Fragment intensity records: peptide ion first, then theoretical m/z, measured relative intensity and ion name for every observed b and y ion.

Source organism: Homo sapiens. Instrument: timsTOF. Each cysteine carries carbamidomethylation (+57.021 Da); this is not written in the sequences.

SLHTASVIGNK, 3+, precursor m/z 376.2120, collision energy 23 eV
m=318.177 h=45 [y3]
m=338.182 h=38 [b3]
m=431.261 h=100 [y4]
m=439.230 h=69 [b4]
m=510.267 h=57 [b5]
m=530.330 h=78 [y5]
m=597.299 h=43 [b6]
m=789.446 h=57 [y8]

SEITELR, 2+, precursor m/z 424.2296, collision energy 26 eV
m=217.082 h=11 [b2]
m=288.203 h=5 [y2]
m=417.246 h=18 [y3]
m=518.293 h=76 [y4]
m=560.256 h=9 [b5]
m=631.377 h=100 [y5]
m=760.420 h=9 [y6]

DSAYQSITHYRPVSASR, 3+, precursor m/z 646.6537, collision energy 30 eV
m=274.103 h=35 [b3]
m=437.167 h=56 [b4]
m=468.257 h=61 [y8++]
m=536.786 h=42 [y9++]
m=587.310 h=65 [y10++]
m=616.341 h=45 [y6]
m=643.852 h=43 [y11++]
m=687.368 h=80 [y12++]
m=751.397 h=100 [y13++]
m=832.929 h=64 [y14++]
m=868.447 h=57 [y15++]

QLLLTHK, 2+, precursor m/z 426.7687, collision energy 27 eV
m=242.150 h=6 [b2]
m=284.172 h=14 [y2]
m=355.234 h=4 [b3]
m=385.219 h=42 [y3]
m=468.318 h=5 [b4]
m=498.303 h=74 [y4]
m=569.366 h=5 [b5]
m=611.388 h=100 [y5]
m=706.425 h=3 [b6]
m=724.472 h=25 [y6]

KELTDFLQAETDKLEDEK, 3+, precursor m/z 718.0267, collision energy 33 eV
m=258.145 h=92 [b2]
m=276.155 h=90 [y2]
m=391.182 h=52 [y3]
m=472.277 h=69 [b4]
m=488.261 h=100 [b8++]
m=523.779 h=73 [b9++]
m=587.304 h=99 [b5]
m=653.312 h=74 [y11++]
m=709.854 h=76 [y12++]
m=734.372 h=50 [b6]
m=760.386 h=51 [b13++]
m=761.404 h=42 [y6]
m=840.902 h=83 [y14++]
m=847.456 h=50 [b7]
m=876.431 h=47 [y7]
m=938.962 h=83 [b16++]
m=947.968 h=88 [y16++]
m=975.515 h=61 [b8]
m=977.479 h=53 [y8]
m=1003.484 h=74 [b17++]
m=1012.489 h=97 [y17++]
m=1106.521 h=53 [y9]
m=1175.594 h=20 [b10]
m=1177.558 h=32 [y10]
m=1305.617 h=53 [y11]

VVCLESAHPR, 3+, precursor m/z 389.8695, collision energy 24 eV
m=272.172 h=43 [y2]
m=409.231 h=36 [y3]
m=480.268 h=33 [y4]
m=485.232 h=31 [y8++]
m=567.300 h=60 [y5]
m=601.301 h=32 [b5]
m=696.342 h=100 [y6]
m=809.426 h=54 [y7]
m=969.457 h=35 [y8]

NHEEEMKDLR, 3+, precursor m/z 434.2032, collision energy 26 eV
m=252.109 h=32 [b2]
m=288.203 h=57 [y2]
m=331.686 h=60 [y5++]
m=381.152 h=45 [b3]
m=403.230 h=91 [y3]
m=507.203 h=68 [b8++]
m=510.194 h=52 [b4]
m=525.250 h=66 [y8++]
m=531.325 h=45 [y4]
m=639.237 h=100 [b5]
m=662.365 h=47 [y5]
m=770.277 h=42 [b6]
m=791.408 h=51 [y6]
m=920.451 h=27 [y7]
m=1049.493 h=60 [y8]

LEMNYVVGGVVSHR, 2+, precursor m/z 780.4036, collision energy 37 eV
m=312.178 h=45 [y2]
m=399.210 h=83 [y3]
m=488.217 h=100 [b4]
m=498.278 h=45 [y4]
m=597.347 h=80 [y5]
m=651.281 h=97 [b5]
m=654.368 h=63 [y6]
m=711.390 h=47 [y7]
m=750.349 h=27 [b6]
m=810.458 h=67 [y8]
m=849.417 h=48 [b7]
m=906.439 h=55 [b8]
m=909.526 h=80 [y9]
m=1062.529 h=29 [b10]
m=1072.590 h=33 [y10]
m=1186.633 h=58 [y11]
m=1317.673 h=37 [y12]